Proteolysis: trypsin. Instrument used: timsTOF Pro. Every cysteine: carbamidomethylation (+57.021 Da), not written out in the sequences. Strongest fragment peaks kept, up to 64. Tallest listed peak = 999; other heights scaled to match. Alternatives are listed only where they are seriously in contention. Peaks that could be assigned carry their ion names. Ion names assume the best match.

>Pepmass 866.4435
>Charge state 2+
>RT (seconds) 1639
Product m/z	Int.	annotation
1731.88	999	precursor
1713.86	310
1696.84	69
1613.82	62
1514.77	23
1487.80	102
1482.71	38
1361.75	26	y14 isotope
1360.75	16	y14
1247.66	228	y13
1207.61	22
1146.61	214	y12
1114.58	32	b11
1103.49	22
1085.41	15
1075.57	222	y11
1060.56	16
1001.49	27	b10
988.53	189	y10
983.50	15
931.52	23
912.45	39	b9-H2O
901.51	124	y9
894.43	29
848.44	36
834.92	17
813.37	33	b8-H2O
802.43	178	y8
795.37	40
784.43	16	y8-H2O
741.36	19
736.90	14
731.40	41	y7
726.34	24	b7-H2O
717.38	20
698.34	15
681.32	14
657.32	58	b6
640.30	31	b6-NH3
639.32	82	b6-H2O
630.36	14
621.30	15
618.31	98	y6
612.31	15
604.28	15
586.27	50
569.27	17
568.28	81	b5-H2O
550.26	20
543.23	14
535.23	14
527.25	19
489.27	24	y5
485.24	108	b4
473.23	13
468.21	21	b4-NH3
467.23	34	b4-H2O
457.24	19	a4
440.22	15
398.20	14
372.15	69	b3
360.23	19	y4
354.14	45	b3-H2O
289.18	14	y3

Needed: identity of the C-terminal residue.
Lysine, i.e. K.

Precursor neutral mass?
Using (m/z − 1.00728) × 2, the mass is 1730.872 Da.

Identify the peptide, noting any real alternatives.
ENQLTASSVALEEAAAK
Confidence: 99%

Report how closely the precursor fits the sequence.
The computed m/z is 866.4416; the error is therefore +2.2 ppm.

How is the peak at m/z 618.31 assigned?
m/z 618.31 is identified as y6, representing the last 6 residues (EEAAAK), charge 1+.

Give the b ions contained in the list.
b3, b4, b6, b10 and b11.